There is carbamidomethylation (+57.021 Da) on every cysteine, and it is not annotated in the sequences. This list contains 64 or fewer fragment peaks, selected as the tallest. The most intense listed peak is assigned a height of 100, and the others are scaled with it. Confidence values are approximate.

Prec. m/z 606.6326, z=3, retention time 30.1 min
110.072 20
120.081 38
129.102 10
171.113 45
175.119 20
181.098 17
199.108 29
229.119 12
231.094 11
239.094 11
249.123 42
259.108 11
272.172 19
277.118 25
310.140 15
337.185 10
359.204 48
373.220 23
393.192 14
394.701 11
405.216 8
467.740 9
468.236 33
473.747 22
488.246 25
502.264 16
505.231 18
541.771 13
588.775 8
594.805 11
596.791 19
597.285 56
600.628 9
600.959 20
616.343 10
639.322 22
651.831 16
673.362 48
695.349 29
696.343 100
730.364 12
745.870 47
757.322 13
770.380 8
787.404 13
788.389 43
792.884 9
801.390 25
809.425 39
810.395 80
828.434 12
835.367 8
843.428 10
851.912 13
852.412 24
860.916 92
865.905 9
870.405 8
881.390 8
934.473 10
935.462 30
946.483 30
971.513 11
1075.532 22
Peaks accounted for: y1 (175.119), y2 (272.172), y3 (373.220), y4 (502.264), y5 (639.322), y6 (696.343), y7 (809.425), y7^2 (405.216), y8 (946.483), y8^2 (473.747), y9 (1075.532), y10^2 (594.805), y11^2 (651.831), y12^2 (695.349), y13^2 (745.870), y14^2 (810.395), y15^2 (860.916), b2 (199.108), b9^2 (505.231), y14-H2O^2 (801.390), y15-H2O^2 (851.912), y15-NH3^2 (852.412), b2-H2O (181.098), b3-H2O (310.140), a2 (171.113), parent-H2O^3 (600.628), parent-NH3^3 (600.959), imm. H (110.072)
Peptide call: PTETSNLEHLGHETPR
Confidence in the match: 0.99
Theoretical neutral mass: 1816.8704 Da; Share of listed intensity explained: 55%; Bond coverage: 15 of 15; From protein: N-acetylglucosamine-1-phosphotransferase subunit gamma (GNPTG, Q9UJJ9); Protein positions: 273-288; Taxon: Homo sapiens; Observed mass: 1816.876 Da; Order taken from the database: none

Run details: Taxonomy: Homo sapiens. Protein cleavage by trypsin. Fragmentation: HCD.